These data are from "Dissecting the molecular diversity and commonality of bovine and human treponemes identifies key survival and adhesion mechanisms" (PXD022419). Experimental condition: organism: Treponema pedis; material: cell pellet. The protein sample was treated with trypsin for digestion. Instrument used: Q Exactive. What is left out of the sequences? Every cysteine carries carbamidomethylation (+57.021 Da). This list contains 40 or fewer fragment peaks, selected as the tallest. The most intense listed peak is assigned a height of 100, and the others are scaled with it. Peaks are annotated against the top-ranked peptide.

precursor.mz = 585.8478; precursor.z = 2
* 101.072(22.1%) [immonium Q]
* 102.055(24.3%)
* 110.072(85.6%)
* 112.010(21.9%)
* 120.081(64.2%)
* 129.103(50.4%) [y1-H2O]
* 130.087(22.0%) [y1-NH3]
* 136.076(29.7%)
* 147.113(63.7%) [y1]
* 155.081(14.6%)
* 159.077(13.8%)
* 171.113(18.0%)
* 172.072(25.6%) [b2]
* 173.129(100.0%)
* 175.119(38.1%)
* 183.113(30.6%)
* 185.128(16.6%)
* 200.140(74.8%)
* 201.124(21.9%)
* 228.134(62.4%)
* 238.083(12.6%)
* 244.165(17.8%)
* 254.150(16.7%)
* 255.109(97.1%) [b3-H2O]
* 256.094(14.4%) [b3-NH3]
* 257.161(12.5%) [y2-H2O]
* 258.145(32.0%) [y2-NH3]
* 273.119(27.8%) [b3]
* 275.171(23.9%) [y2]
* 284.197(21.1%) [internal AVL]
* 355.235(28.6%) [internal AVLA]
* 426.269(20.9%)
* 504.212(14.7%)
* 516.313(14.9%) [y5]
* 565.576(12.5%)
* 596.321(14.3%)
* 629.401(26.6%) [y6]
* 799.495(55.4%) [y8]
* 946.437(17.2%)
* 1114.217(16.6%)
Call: NGTVAVLAAVQK - firm, 99%
Elemental formula: C51H91N15O16; Intensity explained: 41%; Cleavages seen: 7 of 11; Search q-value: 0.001; Source protein: Ankyrin repeat-containing protein (TPE_0240, S6A2J8); Precursor neutral mass: 1169.681 Da; Order taken from the database: N1-G2, A5-V6, A8-V10